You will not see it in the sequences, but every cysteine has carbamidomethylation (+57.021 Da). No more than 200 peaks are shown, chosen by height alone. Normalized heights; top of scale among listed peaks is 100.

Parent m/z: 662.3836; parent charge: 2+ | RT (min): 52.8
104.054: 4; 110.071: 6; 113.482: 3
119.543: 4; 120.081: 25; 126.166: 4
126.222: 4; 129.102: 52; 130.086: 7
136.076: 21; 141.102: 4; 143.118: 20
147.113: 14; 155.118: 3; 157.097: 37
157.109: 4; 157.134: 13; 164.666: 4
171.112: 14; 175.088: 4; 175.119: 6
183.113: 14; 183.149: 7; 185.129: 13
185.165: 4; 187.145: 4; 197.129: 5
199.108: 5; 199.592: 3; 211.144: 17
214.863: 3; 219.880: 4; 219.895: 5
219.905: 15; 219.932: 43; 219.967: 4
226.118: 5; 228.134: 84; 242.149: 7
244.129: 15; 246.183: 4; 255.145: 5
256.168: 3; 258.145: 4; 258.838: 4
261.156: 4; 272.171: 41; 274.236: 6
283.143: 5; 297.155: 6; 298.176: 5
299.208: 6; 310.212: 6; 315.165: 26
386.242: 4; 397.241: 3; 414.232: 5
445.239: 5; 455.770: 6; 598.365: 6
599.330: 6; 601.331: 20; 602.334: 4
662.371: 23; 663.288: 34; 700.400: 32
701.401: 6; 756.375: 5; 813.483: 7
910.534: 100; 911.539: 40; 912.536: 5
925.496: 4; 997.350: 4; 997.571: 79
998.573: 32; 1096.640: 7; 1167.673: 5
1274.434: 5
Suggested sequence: GVAVSPIVTVEPR (confidence 0.99)
Formula: C59H102N16O18 | Monoisotopic mass: 1322.7558 Da | Matched intensity: 61% | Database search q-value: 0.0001 | Species: Drosophila melanogaster | Neutral mass: 1322.753 Da
Assignments: a(2) 129.102 | internal-VA-CO 143.118 | b(2) 157.097 | y(1)-H2O 157.109 | internal-VA 171.112 | y(1) 175.119 | internal-PI-CO 183.149 | internal-PI 211.144 | b(3) 228.134 | y(2)-NH3 255.145 | internal-AVS 258.145 | y(2) 272.171 | internal-SPI 298.176 | internal-PIV 310.212 | a(5) 386.242 | internal-VSPI 397.241 | b(5) 414.232 | y(8)^2+ 455.770 | y(5) 601.331 | y(5) isotope 602.334 | y(6) 700.400 | y(6) isotope 701.401 | y(7) 813.483 | y(8) 910.534 | y(8) isotope 911.539 | y(8) 2nd isotope 912.536 | y(9) 997.571 | y(9) isotope 998.573 | y(10) 1096.640 | y(11) 1167.673

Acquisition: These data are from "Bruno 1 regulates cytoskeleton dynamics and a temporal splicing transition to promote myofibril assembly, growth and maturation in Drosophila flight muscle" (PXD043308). This sample is of Drosophila melanogaster origin. Sample conditions: material: flight muscle. Digestion: trypsin. Spectra were recorded on Q Exactive HF using HCD fragmentation.